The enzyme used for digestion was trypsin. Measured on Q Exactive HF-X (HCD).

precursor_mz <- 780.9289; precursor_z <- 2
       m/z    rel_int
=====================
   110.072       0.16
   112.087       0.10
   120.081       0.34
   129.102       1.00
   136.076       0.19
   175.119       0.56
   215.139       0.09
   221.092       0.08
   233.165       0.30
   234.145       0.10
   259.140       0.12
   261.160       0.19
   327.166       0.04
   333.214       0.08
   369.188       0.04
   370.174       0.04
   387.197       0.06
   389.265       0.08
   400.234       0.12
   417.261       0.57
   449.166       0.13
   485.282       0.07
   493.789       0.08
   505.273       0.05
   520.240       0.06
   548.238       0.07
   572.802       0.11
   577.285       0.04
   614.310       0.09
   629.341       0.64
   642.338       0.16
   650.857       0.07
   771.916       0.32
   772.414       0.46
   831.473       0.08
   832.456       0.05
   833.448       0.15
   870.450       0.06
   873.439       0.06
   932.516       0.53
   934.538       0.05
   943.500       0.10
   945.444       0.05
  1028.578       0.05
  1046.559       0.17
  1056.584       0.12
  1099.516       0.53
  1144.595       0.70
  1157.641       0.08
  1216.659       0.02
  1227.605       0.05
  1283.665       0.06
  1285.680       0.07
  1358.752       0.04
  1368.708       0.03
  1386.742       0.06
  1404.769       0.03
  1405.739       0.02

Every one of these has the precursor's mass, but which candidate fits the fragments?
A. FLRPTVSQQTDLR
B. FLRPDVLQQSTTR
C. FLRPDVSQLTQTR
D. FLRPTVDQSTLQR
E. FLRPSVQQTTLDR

The answer is C, FLRPDVSQLTQTR.

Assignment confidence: firm
Interpreted peaks:
| m/z | ion |
|---|---|
| 112.09 | imm. R-NH3 |
| 120.08 | imm. F |
| 175.12 | y_1 |
| 215.14 | internal-LT |
| 233.17 | a_2 |
| 259.14 | y_2-NH3 |
| 261.16 | b_2 |
| 369.19 | internal-RPD |
| 387.20 | y_3-NH3 |
| 389.27 | a_3 |
| 400.23 | b_3-NH3 |
| 417.26 | b_3 |
| 505.27 | y_4 |
| 572.80 | y_10++ |
| 629.34 | b_5 |
| 642.34 | y_11-NH3++ |
| 650.86 | y_11++ |
| 771.92 | precursor-H2O++ |
| 772.41 | precursor-NH3++ |
| 833.45 | y_7 |
| 932.52 | y_8 |
| 943.50 | b_8 |
| 1056.58 | b_9 |
| 1144.60 | y_10 |
| 1157.64 | b_10 |
| 1283.67 | y_11-NH3 |
| 1285.68 | b_11 |
| 1358.75 | a_12 |
| 1386.74 | b_12 |